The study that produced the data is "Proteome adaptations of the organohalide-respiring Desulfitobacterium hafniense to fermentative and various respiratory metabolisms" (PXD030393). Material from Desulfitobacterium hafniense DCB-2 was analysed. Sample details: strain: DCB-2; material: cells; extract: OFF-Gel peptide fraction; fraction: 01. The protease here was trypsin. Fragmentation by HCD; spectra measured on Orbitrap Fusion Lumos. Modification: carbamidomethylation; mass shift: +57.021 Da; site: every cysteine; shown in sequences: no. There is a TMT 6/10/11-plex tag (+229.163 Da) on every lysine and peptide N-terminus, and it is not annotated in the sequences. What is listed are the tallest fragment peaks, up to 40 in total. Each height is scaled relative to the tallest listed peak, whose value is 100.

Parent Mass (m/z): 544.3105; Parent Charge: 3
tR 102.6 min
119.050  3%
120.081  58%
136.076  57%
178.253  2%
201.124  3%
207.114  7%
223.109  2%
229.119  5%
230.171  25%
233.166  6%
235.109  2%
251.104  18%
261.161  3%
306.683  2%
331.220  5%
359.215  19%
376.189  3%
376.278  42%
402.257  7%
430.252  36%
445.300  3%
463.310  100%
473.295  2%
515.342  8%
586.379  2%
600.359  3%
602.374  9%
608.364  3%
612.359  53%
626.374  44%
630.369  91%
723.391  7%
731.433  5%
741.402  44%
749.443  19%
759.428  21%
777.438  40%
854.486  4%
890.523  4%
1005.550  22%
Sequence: EALSFLDYSK [very high]
Mods: only the fixed ones
Precursor error: +4.7 ppm
Share of listed intensity explained: 98%
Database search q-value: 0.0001
Organism: Desulfitobacterium hafniense
Stretches of unproven order: L3-S4
What each peak is:
- y1, 376.278
- y2, 463.310
- y3, 626.374
- y4, 741.402
- y5, 854.486
- b1, 359.215
- b2, 430.252
- b4, 630.369
- b5, 777.438
- b6, 890.523
- b7, 1005.550
- y2-18, 445.300
- y3-18, 608.364
- y4-18, 723.391
- b4-18, 612.359
- b5-18, 759.428
- a1, 331.220
- a2, 402.257
- a3, 515.342
- a4, 602.374
- a5, 749.443
- internal LS, 201.124
- internal SF-28, 207.114
- internal YS-28, 223.109
- internal LD, 229.119
- internal FL-28, 233.166
- internal SF, 235.109
- internal YS, 251.104
- internal FL, 261.161
- internal FLD, 376.189
- immonium F, 120.081
- immonium Y, 136.076
- whole tag, 230.171